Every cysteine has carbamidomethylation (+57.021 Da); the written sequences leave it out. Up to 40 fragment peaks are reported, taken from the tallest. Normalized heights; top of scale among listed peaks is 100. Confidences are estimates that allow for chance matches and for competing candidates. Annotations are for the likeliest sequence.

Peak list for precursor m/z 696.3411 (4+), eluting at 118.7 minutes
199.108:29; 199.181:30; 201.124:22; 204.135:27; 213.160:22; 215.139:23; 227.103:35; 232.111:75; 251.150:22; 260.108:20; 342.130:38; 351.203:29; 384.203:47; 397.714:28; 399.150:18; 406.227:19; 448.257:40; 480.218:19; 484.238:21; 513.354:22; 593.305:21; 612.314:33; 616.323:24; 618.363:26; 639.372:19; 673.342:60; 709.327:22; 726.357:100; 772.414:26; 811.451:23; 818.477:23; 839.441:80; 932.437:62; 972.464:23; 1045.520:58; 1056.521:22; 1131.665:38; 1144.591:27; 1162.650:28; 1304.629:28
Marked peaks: internal PE-CO (199.108), y2 (204.135), internal VL (213.160), internal PE (227.103), internal CV-CO (232.111), internal HL (251.150), internal CV (260.108), internal PED (342.130), y3 (351.203), b3 (384.203), internal PEDG (399.150), internal HLDN (480.218), b5 (612.314), y5 (616.323), y6 (673.342), b6-NH3 (709.327), b6 (726.357), y7 (772.414), a7 (811.451), b7 (839.441), y8 (932.437), y17^2 (972.464), y9 (1045.520), y10 (1144.591), y11 (1304.629)
Potential peptides:
1. FVHLDNLPEDGLQCVLCVGHQFGK (prob. 99%)
Modifications: only the fixed ones; Elemental formula: C123H188N34O36S2; Calculated monoisotopic mass: 2781.3367 Da; Error: -0.5 ppm; Cleavages seen: 13 of 23; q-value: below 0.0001; Measured neutral mass: 2781.335 Da; Order taken from the database: F1-H3, L4-D5, P8-Q13, H20-Q21, G23-K24

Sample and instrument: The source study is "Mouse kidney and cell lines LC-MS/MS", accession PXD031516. Sample species: Mus musculus. Sample details: genotype: wild type. enzyme=trypsin. Fragmentation was done with HCD.